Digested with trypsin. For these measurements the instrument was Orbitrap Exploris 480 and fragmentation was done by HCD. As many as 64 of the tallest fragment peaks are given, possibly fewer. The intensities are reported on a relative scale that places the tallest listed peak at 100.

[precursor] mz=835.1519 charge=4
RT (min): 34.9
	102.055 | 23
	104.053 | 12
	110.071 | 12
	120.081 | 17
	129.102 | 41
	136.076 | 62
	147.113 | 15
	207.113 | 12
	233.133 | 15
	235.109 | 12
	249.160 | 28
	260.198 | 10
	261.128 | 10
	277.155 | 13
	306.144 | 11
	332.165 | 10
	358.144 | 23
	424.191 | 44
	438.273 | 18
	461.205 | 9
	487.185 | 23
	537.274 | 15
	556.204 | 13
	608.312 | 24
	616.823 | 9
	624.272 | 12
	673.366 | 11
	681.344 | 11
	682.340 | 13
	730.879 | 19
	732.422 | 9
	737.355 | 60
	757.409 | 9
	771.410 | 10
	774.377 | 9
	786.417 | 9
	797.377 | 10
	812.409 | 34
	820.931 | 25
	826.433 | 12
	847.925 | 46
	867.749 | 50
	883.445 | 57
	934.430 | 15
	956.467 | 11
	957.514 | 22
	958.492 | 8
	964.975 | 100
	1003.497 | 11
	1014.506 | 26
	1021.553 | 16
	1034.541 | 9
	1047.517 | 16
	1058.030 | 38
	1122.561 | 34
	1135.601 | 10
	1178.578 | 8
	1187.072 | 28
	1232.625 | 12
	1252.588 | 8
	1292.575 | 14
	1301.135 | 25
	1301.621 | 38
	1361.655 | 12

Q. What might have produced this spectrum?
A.
#1 LYM[Oxidation]IAEPMEESVYAAYVEGKLHDEDYKK (99%)

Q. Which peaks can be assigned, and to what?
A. 102.055 is Imm-E, 104.053 is Imm-M, 110.071 is Imm-H, 129.102 is y1-H2O, 136.076 is Imm-Y, 147.113 is y1, 207.113 is int(YA-CO), 233.133 is int(M[Oxidation]I-CO), 235.109 is int(YA), 249.160 is a2, 261.128 is int(M[Oxidation]I), 277.155 is b2, 306.144 is int(YAA), 332.165 is int(M[Oxidation]IA), 358.144 is int(EPM), 424.191 is b3, 438.273 is y3, 461.205 is int(M[Oxidation]IAE), 487.185 is int(EPME), 537.274 is b4, 608.312 is b5, 616.823 is y10^2+, 681.344 is y11^2+, 682.340 is y5, 730.879 is y12^2+, 737.355 is b6, 797.377 is y6, 812.409 is y13^2+, 847.925 is y14^2+, 867.749 is y22^3+, 883.445 is y15^2+, 934.430 is y7, 956.467 is y16-NH3^2+, 964.975 is y16^2+, 1014.506 is y17^2+, 1047.517 is y8, 1058.030 is y18^2+, 1122.561 is y19^2+, 1187.072 is y20^2+, 1232.625 is y10, 1252.588 is y21^2+, 1292.575 is b11-H2O, 1301.135 is y22^2+, 1361.655 is y11

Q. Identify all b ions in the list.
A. b2, b3, b4, b5 and b6.

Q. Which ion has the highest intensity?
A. m/z 964.975 is due to y16^2+, that is, the last 16 residues (YAAYVEGKLHDEDYKK), charge 2+.

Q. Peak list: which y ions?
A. y1, y3, y5, y6, y7, y8, y10, y11, y12, y13, y14, y15, y16, y17, y18, y19, y20, y21 and y22.